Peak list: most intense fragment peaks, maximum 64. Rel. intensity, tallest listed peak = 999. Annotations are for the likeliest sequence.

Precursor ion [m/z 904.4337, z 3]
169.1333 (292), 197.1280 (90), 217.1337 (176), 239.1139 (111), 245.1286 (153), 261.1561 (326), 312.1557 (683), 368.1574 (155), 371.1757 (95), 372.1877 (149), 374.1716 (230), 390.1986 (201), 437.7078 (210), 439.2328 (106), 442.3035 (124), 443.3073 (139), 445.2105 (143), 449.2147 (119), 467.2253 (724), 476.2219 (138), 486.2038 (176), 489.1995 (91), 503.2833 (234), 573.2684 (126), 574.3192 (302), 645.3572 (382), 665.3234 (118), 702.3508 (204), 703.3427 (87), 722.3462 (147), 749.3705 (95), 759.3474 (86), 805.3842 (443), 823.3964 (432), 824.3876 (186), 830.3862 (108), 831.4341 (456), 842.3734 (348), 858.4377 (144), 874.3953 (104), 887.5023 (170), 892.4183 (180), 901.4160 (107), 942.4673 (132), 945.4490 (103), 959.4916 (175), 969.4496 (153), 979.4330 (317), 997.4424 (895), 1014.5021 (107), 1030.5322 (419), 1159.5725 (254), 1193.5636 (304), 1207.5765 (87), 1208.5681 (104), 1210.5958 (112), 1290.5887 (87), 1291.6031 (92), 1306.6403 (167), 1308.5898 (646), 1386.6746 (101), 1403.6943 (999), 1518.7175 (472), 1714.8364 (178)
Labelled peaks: 1403.6943 y12, 997.4424 b9, 467.2253 b4, 312.1557 internal PVD, 1308.5898 b12, 1518.7175 y13, 831.4341 y7, 805.3842 b8-H2O, 823.3964 b8, 1030.5322 y9, 645.3572 y6, 261.1561 y2, 979.4330 b9-H2O, 1193.5636 b11, 574.3192 y5, 169.1333 internal VP-CO, 1159.5725 y10, 503.2833 y4, 374.1716 internal PFE, 702.3508 y12(2+), 390.1986 y3, 1714.8364 y15, 486.2038 internal C(+71.04)PVD, 217.1337 internal PF-CO, 959.4916 y8, 1306.6403 y11, 368.1574 b3, 969.4496 a9, 245.1286 internal PF, 372.1877 y3-H2O, 722.3462 b7, 445.2105 internal PFEA, 942.4673 y8-NH3, 573.2684 internal PFEAQ, 449.2147 b4-H2O, 665.3234 b6, 239.1139 b2, 439.2328 a4, 1386.6746 y12-NH3, 371.1757 internal C(+71.04)PV, 1291.6031 b12-H2O+i, 489.1995 internal DPFE, 197.1280 internal VP, 1290.5887 b12-H2O, 759.3474 internal PFEAQW
Putative peptide: HTEVPTGTC(+71.04)PVDPFEAQWAALENK
Match confidence: probable, 90%
Modifications: propionamide on C9
Error: +3.5 ppm
Bonds covered: 19 of 23
Protein: Protein numb homolog (NUMB, P49757)
Organism: Homo sapiens

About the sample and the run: The sample material stems from Homo sapiens. Sample details: strain: HEK-293T; material: cells; genotype: Flag empty vector; treatment: anti-Flag immunoprecipitation; time: 48 h after transfection; extract: Flag M2-agarose pull-down, SDS-PAGE. The enzyme used for digestion was trypsin. The spectra come from Orbitrap Fusion Lumos, and fragmentation was by HCD.